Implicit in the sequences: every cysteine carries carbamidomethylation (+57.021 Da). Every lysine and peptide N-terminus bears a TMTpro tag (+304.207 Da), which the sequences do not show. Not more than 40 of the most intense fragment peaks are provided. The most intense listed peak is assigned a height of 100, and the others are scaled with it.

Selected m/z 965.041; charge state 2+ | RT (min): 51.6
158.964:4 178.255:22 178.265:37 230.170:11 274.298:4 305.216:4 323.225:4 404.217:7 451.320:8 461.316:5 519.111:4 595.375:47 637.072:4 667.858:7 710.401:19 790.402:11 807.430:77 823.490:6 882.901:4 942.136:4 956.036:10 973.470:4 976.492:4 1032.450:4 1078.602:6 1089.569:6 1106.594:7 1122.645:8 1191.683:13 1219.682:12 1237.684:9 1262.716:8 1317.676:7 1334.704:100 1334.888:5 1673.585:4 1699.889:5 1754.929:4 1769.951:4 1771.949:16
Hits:
  RSGSDWILN[+0.9840]GSK, very strong
Molecular formula: C72[13C]14H139N19[15N]4O26
Theoretical neutral mass: 1928.0613 Da
Cleavages seen: 7 of 11
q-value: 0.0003
Protein match: Long-chain specific acyl-CoA dehydrogenase, mitochondrial (Acadl, P51174)
Species: Mus musculus
Matched peaks:
whole tag: 305.22
y1: 451.32
b1: 461.32
y3: 595.38
b9++: 667.86
y4: 710.40
b5-NH3: 790.40
b5: 807.43
y5: 823.49
precursor-H2O++: 956.04
b6-NH3: 976.49
a7: 1078.60
b7-NH3: 1089.57
b7: 1106.59
y7: 1122.65
a8: 1191.68
b8: 1219.68
y8: 1237.68
b9-NH3: 1317.68
b9: 1334.70

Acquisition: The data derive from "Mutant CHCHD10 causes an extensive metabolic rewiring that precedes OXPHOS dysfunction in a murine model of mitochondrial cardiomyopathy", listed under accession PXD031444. The material is from Mus musculus. Conditions of this sample: material: heart. Proteins were proteolysed with trypsin. The instrument was Orbitrap Fusion Lumos, and the fragmentation method was HCD.